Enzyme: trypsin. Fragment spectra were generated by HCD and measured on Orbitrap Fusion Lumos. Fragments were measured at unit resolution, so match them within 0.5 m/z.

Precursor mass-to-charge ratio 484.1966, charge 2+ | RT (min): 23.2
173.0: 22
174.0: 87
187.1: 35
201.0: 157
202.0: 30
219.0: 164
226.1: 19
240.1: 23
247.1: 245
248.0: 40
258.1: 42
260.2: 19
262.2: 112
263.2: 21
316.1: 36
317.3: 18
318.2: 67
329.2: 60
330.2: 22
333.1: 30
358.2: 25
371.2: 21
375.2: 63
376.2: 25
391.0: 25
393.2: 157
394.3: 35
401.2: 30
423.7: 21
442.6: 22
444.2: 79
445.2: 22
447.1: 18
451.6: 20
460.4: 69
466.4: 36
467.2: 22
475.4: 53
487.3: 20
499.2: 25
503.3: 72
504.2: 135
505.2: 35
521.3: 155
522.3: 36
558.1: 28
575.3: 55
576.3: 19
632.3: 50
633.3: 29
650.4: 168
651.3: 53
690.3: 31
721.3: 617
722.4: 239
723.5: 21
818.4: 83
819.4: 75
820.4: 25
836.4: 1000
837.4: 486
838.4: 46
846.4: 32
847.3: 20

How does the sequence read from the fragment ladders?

Neutral precursor mass: 966.379 Da, from m/z 484.1966 at charge 2+.

y series read C-terminus first; origin at water plus a proton (19.018):
y2 262.2: +243.2 = possibly D + K/Q, or E + N, or G + W, or R + S (order not shown)
y3 393.2: +131.0 = M
y4 521.3: +128.1 = K/Q
y5 650.4: +129.1 = E
y6 721.3: +70.9 = A
y7 836.4: +115.1 = D
Remaining mass between the last y ion and MH+: 131.0 = M

b ladder, read from the N-terminal end, beginning with a proton (1.007):
b2 247.1: +246.1 = possibly D + M, or F + V, or M(+15.99) + V (order not shown)
b3 318.2: +71.1 = A
b4 447.1: +128.9 = E
b5 575.3: +128.2 = K/Q
Going from the last b ion to the whole peptide (MH+ minus water): 374.1 = a stretch that the mass alone does not identify

Combined: MDAE(K/Q)M[243.2]. These steps give only the mass of each gap.

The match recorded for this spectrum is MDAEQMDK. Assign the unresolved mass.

- DK: calculated 243.122, observed 243.2
Whole peptide: calculated 966.379 Da, measured 966.379.

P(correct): 0.99
Interpreted peaks: y7 at 836.4; y6 at 721.3; y7 iso1 at 837.4; b2 at 247.1; y6 iso1 at 722.4; y5 at 650.4; a2 at 219.0; y3 at 393.2; y4 at 521.3; y4-17 at 504.2; y2 at 262.2; y7-18 at 818.4; y4-18 at 503.3; b3 at 318.2; y3-18 at 375.2; b5 at 575.3; y5 iso1 at 651.3; y5-18 at 632.3; y4 iso1 at 522.3; y4-17 iso1 at 505.2; y3 iso1 at 394.3; b5 iso1 at 576.3; b4 at 447.1